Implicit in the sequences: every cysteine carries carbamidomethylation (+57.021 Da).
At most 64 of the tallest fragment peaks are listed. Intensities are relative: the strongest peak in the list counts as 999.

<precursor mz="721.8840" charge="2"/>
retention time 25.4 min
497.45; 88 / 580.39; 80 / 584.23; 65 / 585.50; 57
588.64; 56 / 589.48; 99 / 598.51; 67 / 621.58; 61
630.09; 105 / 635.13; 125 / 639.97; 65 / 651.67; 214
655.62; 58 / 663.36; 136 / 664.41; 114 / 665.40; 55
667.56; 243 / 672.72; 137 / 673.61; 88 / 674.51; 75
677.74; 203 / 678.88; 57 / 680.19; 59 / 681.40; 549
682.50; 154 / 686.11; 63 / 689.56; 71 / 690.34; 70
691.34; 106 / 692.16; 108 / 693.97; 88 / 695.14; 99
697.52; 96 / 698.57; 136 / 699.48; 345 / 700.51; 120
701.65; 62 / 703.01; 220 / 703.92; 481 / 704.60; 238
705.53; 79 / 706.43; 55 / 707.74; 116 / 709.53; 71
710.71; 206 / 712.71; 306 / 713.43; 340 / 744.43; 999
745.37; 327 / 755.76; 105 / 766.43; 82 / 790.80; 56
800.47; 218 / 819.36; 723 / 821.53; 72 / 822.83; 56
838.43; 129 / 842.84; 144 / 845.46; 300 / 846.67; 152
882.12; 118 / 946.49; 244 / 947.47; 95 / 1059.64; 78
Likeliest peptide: IAAQLTTPPSSNSR, fairly confident
Modifications: none; Calculated mass: 1441.7525 Da; Matched intensity: 37%; From protein: Synaptopodin (Synpo, Q9Z327); Protein positions: 150-163; Protein's organism: Rattus norvegicus; Order taken from the database: I1-A2, A3-Q4, P8-R14
Assigned peaks:
- 497.45: b5
- 580.39: b6-H2O
- 598.51: b6
- 630.09: y12 2+
- 681.40: b7-H2O
- 682.50: b7-H2O isotope
- 699.48: b7
- 700.51: b7 isotope
- 712.71: p-H2O 2+
- 744.43: y7
- 745.37: y7 isotope
- 845.46: y8
- 946.49: y9
- 947.47: y9 isotope
- 1059.64: y10

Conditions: Sampled organism(s): Rattus norvegicus. Recorded for this sample: material: neonatal rat cardiomyocytes, membrane protein fraction. enzyme=trypsin. The measurements were made on Orbitrap Fusion Lumos. Fragment m/z values are accurate only to about 0.5.